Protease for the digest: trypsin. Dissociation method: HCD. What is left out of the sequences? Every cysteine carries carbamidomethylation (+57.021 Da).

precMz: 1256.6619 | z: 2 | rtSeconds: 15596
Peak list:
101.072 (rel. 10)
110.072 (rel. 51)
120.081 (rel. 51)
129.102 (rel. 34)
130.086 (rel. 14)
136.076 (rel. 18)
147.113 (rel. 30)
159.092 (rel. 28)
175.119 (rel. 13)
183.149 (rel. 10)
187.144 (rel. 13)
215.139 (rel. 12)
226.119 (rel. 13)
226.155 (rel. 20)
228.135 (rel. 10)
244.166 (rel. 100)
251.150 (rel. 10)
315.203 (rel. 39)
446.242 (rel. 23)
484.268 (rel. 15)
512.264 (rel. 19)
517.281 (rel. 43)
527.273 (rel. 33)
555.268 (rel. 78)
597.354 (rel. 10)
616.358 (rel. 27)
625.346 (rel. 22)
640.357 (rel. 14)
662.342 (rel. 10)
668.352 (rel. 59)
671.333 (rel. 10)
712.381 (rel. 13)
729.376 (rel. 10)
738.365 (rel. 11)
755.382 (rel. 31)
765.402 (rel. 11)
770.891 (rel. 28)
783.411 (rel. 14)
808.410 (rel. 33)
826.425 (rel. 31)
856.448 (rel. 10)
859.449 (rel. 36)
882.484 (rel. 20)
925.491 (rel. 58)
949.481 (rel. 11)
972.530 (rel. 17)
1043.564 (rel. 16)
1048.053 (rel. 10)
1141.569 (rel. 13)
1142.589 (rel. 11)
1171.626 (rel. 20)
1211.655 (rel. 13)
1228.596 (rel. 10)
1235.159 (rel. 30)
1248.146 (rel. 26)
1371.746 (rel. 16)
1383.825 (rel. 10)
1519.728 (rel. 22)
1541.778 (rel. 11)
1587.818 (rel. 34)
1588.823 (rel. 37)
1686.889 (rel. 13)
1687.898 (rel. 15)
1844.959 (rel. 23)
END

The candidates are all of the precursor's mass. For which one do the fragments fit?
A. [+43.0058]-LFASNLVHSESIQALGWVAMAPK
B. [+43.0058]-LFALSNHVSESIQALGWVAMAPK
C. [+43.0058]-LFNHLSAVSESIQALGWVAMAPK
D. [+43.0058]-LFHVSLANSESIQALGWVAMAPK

Choose C, [+43.0058]-LFNHLSAVSESIQALGWVAMAPK. Series b and y, matched ions: 17 for A, 19 for B, 22 for C and 17 for D.

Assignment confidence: 99%
Assignments: y1 147.113, y2 244.166, y3 315.203, y4 446.242, y5 517.281, y8 859.449, y9 972.530, y10 1043.564, y11 1171.626, y13 1371.746, y15 1587.818, y16 1686.889, y18 1844.959, y20 2+ 1048.053, b4 555.268, b5 668.352, b6 755.382, b7 826.425, b8 925.491, b10 1141.569, b11 1228.596, b14 2+ 770.891, y1-NH3 130.086, y2-H2O 226.155, b7-H2O 808.410, b12-H2O 2+ 662.342, a1 129.102, a4 527.273, a5 640.357, p-NH3 2+ 1248.146, internal-HL 251.150, internal-FNHL 512.264, imm(Q) 101.072, imm(H) 110.072, imm(F) 120.081, imm(W) 159.092, y15 isotope 1588.823, y16 isotope 1687.898